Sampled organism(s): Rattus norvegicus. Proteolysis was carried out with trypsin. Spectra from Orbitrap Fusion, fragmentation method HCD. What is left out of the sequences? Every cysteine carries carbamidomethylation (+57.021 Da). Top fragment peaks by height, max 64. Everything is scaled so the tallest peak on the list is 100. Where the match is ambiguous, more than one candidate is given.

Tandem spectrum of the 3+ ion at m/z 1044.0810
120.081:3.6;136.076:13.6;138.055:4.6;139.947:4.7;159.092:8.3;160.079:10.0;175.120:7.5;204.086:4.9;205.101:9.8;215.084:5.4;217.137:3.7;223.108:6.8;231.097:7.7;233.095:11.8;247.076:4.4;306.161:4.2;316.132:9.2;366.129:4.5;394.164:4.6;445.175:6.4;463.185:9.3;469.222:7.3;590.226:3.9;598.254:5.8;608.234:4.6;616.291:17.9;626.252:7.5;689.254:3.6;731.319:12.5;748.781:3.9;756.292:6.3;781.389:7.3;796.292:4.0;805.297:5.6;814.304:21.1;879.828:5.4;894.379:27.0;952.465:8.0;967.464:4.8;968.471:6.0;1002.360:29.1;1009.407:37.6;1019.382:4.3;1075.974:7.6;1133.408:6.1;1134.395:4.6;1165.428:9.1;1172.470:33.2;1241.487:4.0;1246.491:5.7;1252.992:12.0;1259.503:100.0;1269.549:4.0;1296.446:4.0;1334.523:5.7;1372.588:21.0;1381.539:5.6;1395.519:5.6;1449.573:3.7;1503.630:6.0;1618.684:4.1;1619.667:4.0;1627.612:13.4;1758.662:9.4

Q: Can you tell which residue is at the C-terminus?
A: That is arginine (R).

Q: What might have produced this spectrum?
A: MTTEYPGHYGEDMDMISYDYDFYMR (confidence 0.99)

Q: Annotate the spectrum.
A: 120.081 = imm. F, 136.076 = imm. Y, 175.120 = y1, 205.101 = a2, 215.084 = b2-H2O, 231.097 = internal TE, 233.095 = b2, 247.076 = internal DM, 306.161 = y2, 316.132 = b3-H2O, 366.129 = internal SYD, 394.164 = internal TEY, 445.175 = b4-H2O, 463.185 = b4, 469.222 = y3, 598.254 = a5, 608.234 = b5-H2O, 616.291 = y4, 626.252 = b5, 731.319 = y5, 805.297 = b14-H2O^2, 814.304 = b14^2, 879.828 = b15^2, 894.379 = y6, 1009.407 = y7, 1172.470 = y8, 1241.487 = y9-H2O, 1252.992 = y20^2, 1259.503 = y9, 1334.523 = y21^2, 1372.588 = y10, 1381.539 = b12, 1449.573 = y23^2, 1503.630 = y11, 1627.612 = b14, 1758.662 = b15

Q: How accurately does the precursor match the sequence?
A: The calculated m/z comes out at 1044.0798, for an error of +1.1 ppm.